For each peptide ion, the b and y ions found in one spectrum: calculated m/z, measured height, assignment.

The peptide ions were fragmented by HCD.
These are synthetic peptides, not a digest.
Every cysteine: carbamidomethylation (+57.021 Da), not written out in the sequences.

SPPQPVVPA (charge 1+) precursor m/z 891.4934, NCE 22
410.203 : 10% [b4]; 482.297 : 18% [y5]; 606.325 : 8% [b6]; 705.393 : 100% [b7]; 707.409 : 9% [y7]; 802.446 : 1% [b8]; 804.461 : 3% [y8]

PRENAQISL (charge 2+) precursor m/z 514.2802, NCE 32
132.102 : 16% [y1]; 219.134 : 41% [y2]; 254.161 : 3% [b2]; 284.646 : 7% [b5^2]; 332.218 : 2% [y3]; 348.675 : 32% [b6^2]; 383.204 : 3% [b3]; 405.217 : 3% [b7^2];
448.733 : 3% [b8^2]; 497.247 : 6% [b4]; 568.284 : 18% [b5]; 696.342 : 100% [b6]; 809.426 : 29% [b7]; 896.458 : 6% [b8]

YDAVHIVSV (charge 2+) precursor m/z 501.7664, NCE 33
118.086 : 42% [y1]; 205.118 : 93% [y2]; 279.098 : 43% [b2]; 293.635 : 14% [b5^2]; 304.187 : 2% [y3]; 350.135 : 15% [b3]; 350.177 : 7% [b6^2]; 443.227 : 1% [b8^2];
449.203 : 5% [b4]; 554.330 : 15% [y5]; 586.262 : 100% [b5]; 653.398 : 2% [y6]; 699.346 : 61% [b6]; 724.435 : 9% [y7]; 798.414 : 20% [b7]; 839.462 : 15% [y8];
885.446 : 6% [b8]

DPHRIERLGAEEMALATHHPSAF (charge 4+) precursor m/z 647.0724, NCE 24
166.086 : 50% [y1]; 421.208 : 50% [y4]; 702.355 : 25% [b12^2]; 722.360 : 75% [b19^3]; 767.875 : 25% [b13^2]; 783.722 : 25% [b21^3]; 803.394 : 100% [b14^2]; 807.401 : 50% [b22^3];
859.936 : 25% [b15^2]; 867.411 : 25% [y8]

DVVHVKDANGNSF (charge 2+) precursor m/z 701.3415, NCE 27
166.086 : 19% [y1]; 215.103 : 59% [b2]; 253.118 : 65% [y2]; 314.171 : 15% [b3]; 367.161 : 8% [y3]; 424.183 : 4% [y4]; 451.230 : 67% [b4]; 489.754 : 5% [b9^2];
518.265 : 11% [b10^2]; 538.226 : 7% [y5]; 544.760 : 100% [y10^2]; 550.298 : 57% [b5]; 575.286 : 52% [b11^2]; 594.294 : 48% [y11^2]; 609.263 : 5% [y6]; 618.802 : 74% [b12^2];
643.828 : 11% [y12^2]; 678.393 : 8% [b6]; 724.290 : 5% [y7]; 793.420 : 12% [b7]; 852.385 : 43% [y8]; 864.457 : 19% [b8]; 951.453 : 41% [y9]; 978.500 : 25% [b9];
1035.522 : 15% [b10]; 1088.512 : 43% [y10]; 1149.565 : 20% [b11]; 1187.580 : 9% [y11]

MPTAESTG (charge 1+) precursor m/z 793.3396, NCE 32
229.101 : 33% [b2]; 264.119 : 13% [y3]; 330.148 : 80% [b3]; 401.185 : 78% [b4]; 530.228 : 100% [b5]; 617.260 : 19% [b6]; 662.299 : 41% [y7]

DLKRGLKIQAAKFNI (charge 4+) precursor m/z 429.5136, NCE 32
132.102 : 83% [y1]; 229.118 : 37% [b2]; 246.145 : 20% [y2]; 257.161 : 5% [b4^2]; 271.176 : 10% [b7^3]; 332.195 : 2% [y6^2]; 375.236 : 10% [b10^3]; 398.915 : 12% [b11^3];
406.261 : 54% [b7^2]; 441.614 : 12% [b12^3]; 452.766 : 2% [y8^2]; 453.614 : 20% [y12^3]; 462.803 : 32% [b8^2]; 490.637 : 93% [b13^3]; 496.312 : 100% [y13^3]; 521.308 : 17% [y4];
526.832 : 22% [b9^2]; 528.651 : 20% [b14^3]; 534.007 : 17% [y14^3]; 562.351 : 27% [b10^2]; 570.336 : 5% [b5]; 592.345 : 20% [y5]; 597.870 : 90% [b11^2]; 661.917 : 32% [b12^2];
663.382 : 24% [y6]; 679.917 : 5% [y12^2]; 683.420 : 17% [b6]; 735.451 : 20% [b13^2]; 791.441 : 5% [y7]; 811.515 : 17% [b7]; 924.599 : 2% [b8]; 1052.657 : 2% [b9]

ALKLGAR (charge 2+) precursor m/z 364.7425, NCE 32
175.119 : 16% [y1]; 185.128 : 7% [b2]; 272.682 : 19% [y5^2]; 303.178 : 38% [y3]; 329.224 : 3% [y6^2]; 416.262 : 100% [y4]; 426.307 : 3% [b4]; 544.357 : 67% [y5];
657.441 : 3% [y6]

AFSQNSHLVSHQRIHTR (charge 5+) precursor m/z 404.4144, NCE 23
175.119 : 3% [y1]; 207.116 : 7% [y3^2]; 219.113 : 12% [b2]; 316.514 : 2% [y7^3]; 345.525 : 2% [y8^3]; 405.738 : 6% [y6^2]; 416.242 : 5% [y10^3]; 461.929 : 16% [y11^3];
474.268 : 6% [y7^2]; 490.939 : 18% [y12^3]; 517.784 : 23% [y8^2]; 526.310 : 1% [y4]; 528.954 : 100% [y13^3]; 567.318 : 28% [y9^2]; 571.640 : 18% [y14^3]; 600.651 : 60% [y15^3];
623.860 : 23% [y10^2]; 692.389 : 6% [y11^2]; 735.905 : 2% [y12^2]; 792.927 : 5% [y13^2]

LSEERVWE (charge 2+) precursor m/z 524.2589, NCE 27
148.060 : 22% [y1]; 201.123 : 34% [b2]; 295.158 : 1% [y4^2]; 330.166 : 2% [b3]; 334.140 : 20% [y2]; 357.693 : 1% [b6^2]; 424.201 : 3% [y6^2]; 433.208 : 2% [y3];
450.732 : 15% [b7^2]; 459.209 : 3% [b4]; 467.717 : 7% [y7^2]; 589.309 : 8% [y4]; 615.310 : 8% [b5]; 714.378 : 35% [b6]; 718.352 : 28% [y5]; 847.394 : 89% [y6];
900.457 : 27% [b7]; 934.427 : 100% [y7]

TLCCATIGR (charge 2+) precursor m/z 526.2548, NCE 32
175.119 : 8% [y1]; 215.139 : 20% [b2]; 232.140 : 10% [y2]; 339.174 : 3% [y6^2]; 345.224 : 4% [y3]; 375.170 : 3% [b3]; 419.189 : 27% [y7^2]; 446.272 : 16% [y4];
517.309 : 31% [y5]; 677.340 : 51% [y6]; 837.371 : 100% [y7]; 950.455 : 2% [y8]

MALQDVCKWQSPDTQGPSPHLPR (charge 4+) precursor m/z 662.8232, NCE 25
175.119 : 3% [y1]; 203.085 : 45% [b2]; 272.172 : 18% [y2]; 310.187 : 3% [y5^2]; 316.169 : 21% [b3]; 385.256 : 5% [y3]; 402.230 : 5% [y7^2]; 430.741 : 11% [y8^2];
434.558 : 21% [y12^3]; 444.228 : 11% [b4]; 463.569 : 11% [y13^3]; 545.294 : 16% [y10^2]; 559.254 : 11% [b5]; 566.768 : 5% [b9^2]; 568.281 : 3% [y15^3]; 602.807 : 8% [y11^2];
610.980 : 8% [y16^3]; 619.367 : 11% [y5]; 630.797 : 16% [b10^2]; 651.333 : 100% [y12^2]; 658.323 : 29% [b6]; 664.323 : 21% [y17^3]; 674.313 : 13% [b11^2]; 694.849 : 71% [y13^2];
697.346 : 21% [y18^3]; 735.688 : 74% [y19^3]; 758.879 : 13% [y14^2]; 778.375 : 66% [y20^3]; 803.452 : 11% [y7]; 816.069 : 45% [y21^3]; 818.354 : 5% [b7]; 839.748 : 21% [y22^3];
851.918 : 11% [y15^2]; 860.474 : 13% [y8]; 946.448 : 5% [b8]; 988.532 : 5% [y9]; 995.981 : 5% [y17^2]; 1103.029 : 3% [y19^2]; 1132.528 : 5% [b9]; 1347.618 : 5% [b11]